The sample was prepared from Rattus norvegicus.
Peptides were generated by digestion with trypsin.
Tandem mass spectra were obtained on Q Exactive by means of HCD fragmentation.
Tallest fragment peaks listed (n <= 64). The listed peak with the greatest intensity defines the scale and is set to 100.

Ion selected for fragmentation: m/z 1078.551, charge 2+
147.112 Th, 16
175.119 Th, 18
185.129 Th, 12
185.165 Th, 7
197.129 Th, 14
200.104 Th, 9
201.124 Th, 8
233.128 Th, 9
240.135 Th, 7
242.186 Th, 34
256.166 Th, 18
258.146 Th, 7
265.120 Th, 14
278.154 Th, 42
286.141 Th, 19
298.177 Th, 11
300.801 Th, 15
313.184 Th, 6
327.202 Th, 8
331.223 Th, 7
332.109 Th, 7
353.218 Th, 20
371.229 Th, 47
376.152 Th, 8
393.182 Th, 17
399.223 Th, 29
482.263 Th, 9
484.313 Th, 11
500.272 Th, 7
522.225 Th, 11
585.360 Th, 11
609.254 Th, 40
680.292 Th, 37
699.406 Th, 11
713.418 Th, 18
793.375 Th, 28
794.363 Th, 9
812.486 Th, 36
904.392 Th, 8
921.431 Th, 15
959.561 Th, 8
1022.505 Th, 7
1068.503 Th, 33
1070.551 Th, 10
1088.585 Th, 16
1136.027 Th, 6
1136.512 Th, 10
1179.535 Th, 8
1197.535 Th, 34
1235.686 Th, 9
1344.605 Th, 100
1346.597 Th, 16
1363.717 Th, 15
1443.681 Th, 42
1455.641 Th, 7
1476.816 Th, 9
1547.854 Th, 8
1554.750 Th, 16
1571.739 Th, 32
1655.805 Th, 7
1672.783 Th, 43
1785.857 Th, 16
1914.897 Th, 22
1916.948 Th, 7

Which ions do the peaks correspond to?
y1 (147.112), int. LA (185.129), int. KE-H2O (240.135), b2 (242.186), int. KE (258.146), y2 (278.154), int. QLA (313.184), int. SED (332.109), b3-H2O (353.218), b3 (371.229), y3-NH3 (376.152), y3 (393.182), b4 (484.313), y4 (522.225), b5 (585.360), y5 (609.254), y6 (680.292), b6 (713.418), y7 (793.375), b7 (812.486), y8 (921.431), b8 (959.561), y9 (1068.503), b9 (1088.585), y10-H2O (1179.535), y10 (1197.535), y11 (1344.605), b11 (1363.717), y12 (1443.681), b12 (1476.816), b13 (1547.854), y13 (1571.739), y14 (1672.783), y15 (1785.857), y16 (1914.897)

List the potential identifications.
  IKELTQVFEFQLASEDMK | confident, 99%